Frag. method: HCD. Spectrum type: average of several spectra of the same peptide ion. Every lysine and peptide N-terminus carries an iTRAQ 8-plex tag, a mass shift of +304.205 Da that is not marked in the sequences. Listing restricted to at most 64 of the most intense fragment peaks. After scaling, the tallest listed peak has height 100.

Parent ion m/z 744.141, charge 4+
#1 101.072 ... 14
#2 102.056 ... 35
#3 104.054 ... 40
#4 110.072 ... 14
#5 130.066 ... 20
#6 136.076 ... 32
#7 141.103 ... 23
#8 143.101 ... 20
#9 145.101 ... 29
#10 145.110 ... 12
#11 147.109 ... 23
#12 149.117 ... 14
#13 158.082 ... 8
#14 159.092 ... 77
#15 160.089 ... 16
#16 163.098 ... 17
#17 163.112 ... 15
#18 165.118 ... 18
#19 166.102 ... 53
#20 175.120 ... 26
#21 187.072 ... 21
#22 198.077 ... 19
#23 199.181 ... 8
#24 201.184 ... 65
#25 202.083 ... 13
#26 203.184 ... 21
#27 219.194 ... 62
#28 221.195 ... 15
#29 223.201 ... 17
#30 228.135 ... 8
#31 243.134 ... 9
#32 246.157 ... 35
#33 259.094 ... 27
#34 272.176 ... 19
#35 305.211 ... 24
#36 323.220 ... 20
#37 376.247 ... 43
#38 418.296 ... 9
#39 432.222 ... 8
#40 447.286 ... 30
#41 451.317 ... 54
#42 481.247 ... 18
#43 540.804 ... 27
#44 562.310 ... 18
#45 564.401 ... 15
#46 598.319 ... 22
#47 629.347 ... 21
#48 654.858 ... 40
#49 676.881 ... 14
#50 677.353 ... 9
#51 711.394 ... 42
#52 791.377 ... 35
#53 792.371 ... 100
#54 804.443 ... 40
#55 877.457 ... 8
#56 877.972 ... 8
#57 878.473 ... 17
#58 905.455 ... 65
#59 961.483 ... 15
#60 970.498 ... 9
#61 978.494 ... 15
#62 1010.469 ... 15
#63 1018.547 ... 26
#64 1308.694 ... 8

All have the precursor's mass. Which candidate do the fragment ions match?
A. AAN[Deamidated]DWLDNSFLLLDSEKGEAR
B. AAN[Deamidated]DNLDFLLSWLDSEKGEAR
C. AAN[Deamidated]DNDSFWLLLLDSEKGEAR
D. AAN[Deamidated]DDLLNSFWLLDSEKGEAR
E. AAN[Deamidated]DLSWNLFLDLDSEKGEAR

AAN[Deamidated]DDLLNSFWLLDSEKGEAR, choice D. b and y ions that find a matching peak: 12 for A, 12 for B, 13 for C, 18 for D and 12 for E.

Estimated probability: 99%
Fragment assignments: [(102.06, "imm(E)"), (159.09, "imm(W)"), (175.12, "y1"), (246.16, "y2"), (305.21, "whole tag"), (376.25, "b1"), (432.22, "y4"), (447.29, "b2"), (540.80, "y7++"), (562.31, "b3"), (598.32, "y8++"), (654.86, "y9++"), (677.35, "b4"), (711.39, "y10++"), (792.37, "b5"), (804.44, "y11++"), (877.46, "a6"), (877.97, "y12++"), (878.47, "y12++ M+1"), (905.46, "b6"), (978.49, "y14++"), (1018.55, "b7"), (1308.69, "y9")]